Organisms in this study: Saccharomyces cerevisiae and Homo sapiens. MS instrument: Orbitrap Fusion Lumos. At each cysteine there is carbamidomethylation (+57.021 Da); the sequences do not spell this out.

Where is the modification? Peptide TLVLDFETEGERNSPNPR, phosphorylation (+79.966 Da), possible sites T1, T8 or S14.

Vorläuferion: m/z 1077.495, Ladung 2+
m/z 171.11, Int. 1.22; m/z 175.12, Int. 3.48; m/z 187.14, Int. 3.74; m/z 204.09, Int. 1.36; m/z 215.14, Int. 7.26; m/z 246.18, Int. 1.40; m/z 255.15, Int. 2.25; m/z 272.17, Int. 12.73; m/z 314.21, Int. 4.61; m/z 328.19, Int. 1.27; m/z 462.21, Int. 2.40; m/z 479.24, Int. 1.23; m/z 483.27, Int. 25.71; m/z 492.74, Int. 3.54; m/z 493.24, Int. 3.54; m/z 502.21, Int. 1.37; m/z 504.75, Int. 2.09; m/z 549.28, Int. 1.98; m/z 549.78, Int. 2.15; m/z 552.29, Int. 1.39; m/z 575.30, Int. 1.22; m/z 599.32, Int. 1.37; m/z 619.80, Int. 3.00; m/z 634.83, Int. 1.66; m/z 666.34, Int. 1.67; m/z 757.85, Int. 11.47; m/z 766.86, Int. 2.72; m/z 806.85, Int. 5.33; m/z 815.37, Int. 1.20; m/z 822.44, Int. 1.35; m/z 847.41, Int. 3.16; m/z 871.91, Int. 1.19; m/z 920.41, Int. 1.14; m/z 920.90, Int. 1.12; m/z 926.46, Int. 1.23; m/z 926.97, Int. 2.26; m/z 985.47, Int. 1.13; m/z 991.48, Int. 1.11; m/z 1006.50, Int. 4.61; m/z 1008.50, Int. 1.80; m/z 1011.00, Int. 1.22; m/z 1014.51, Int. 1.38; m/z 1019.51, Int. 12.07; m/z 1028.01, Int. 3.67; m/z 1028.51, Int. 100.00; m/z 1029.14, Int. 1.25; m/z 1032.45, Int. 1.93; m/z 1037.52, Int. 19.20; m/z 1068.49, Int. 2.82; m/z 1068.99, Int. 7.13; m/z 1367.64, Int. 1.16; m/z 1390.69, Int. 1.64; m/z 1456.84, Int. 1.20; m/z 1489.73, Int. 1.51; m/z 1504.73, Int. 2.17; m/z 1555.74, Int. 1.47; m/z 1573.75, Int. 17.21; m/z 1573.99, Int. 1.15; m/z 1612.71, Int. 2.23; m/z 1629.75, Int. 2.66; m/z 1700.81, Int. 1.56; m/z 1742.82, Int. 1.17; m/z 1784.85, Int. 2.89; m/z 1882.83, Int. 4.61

Modification at S14 explains y7 at 920.41, b12 at 1390.69 and b13 at 1504.73; modification at T8 does not. Fits S14, not T1: b2 at 215.14, b3 at 314.21 and y13++ at 806.85. The modified site is S14, giving TLVLDFETEGERNS[+79.9663]PNPR.

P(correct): 0.99
Assigned peaks:
175.12  y1
187.14  a2
215.14  b2
255.15  y2-NH3
272.17  y2
314.21  b3
328.19  VLD internal
483.27  y4
504.75  y9-H3PO4++
552.29  y5-H3PO4
619.80  y11-H3PO4++
666.34  y6-H3PO4
757.85  y13-H3PO4++
806.85  y13++
815.37  y14-H3PO4++
822.44  y7-H3PO4
871.91  y15-H3PO4++
920.41  y7
920.90  y15++
1008.50  y9-H3PO4
1028.51  prec-H3PO4++
1068.49  prec-H2O++
1068.99  prec-NH3++
1367.64  y12-H3PO4
1390.69  b12
1504.73  b13
1573.75  b14-H3PO4
1742.82  y15-H3PO4
1784.85  b16-H3PO4
1882.83  b16